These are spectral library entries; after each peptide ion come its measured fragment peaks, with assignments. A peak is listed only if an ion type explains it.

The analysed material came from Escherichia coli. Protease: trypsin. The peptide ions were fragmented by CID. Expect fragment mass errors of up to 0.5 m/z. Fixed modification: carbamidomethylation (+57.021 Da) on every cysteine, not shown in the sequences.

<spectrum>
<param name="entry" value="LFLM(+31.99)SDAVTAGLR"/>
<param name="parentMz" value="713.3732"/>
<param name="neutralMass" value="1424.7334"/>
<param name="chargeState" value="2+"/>
<mz>517.3 583.4 1165.5 889.4 1166.4 909.3 687.4 616.2 1052.4 890.3 910.3 345.2 416.2 1053.4 688.4 656.8 518.2 802.3 1081.5 261.1 739.2 537.2 606.2</mz>
<int>1.00 0.93 0.48 0.47 0.39 0.37 0.33 0.32 0.30 0.29 0.27 0.26 0.25 0.24 0.19 0.19 0.18 0.16 0.16 0.15 0.14 0.14 0.14</int>
<ann>"y5" "y11 2+" "y11" "y9" "y11 isotope" "b8" "y7" "y6" "y10" "y9 isotope" "b8 isotope" "y3" "y4" "y10 isotope" "y7 isotope" "y12 2+" "y5 isotope" "y8" "b10" "b2" "b6" "b4" "b5-H2O"</ann>
</spectrum>
Conf.: highly likely, 90%